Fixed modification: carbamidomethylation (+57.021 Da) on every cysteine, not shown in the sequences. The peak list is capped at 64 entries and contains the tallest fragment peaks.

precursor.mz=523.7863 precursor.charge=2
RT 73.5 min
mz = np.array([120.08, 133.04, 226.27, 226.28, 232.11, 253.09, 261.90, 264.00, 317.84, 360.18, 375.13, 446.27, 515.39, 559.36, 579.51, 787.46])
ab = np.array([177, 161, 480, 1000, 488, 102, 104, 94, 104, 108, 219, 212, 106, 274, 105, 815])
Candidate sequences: {"CVDILAISR": "near certain, 99%"}
Chemical formula: C44H79N13O14S
Theoretical neutral mass: 1045.5590 Da
Mass error: -0.9 ppm
Backbone bonds with an ion: 4 of 8
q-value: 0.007
From protein: plant cystathionine gamma-synthase (CHLRE_03g144627v5, A8J355)
Peak assignments: 133.04 = a1, 232.11 = a2, 375.13 = b3, 446.27 = y4, 559.36 = y5, 787.46 = y7

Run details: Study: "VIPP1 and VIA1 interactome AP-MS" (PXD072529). Species listed for the study: Synechocystis sp. PCC 6803 and Chlamydomonas reinhardtii. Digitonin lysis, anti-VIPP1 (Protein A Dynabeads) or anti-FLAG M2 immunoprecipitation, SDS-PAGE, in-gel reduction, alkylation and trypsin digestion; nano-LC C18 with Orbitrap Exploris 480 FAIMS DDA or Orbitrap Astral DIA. Sample conditions: extract: co-immunoprecipitation eluate, in-gel trypsin digest. Proteolysis was carried out with trypsin. MS2 fragmentation method: HCD.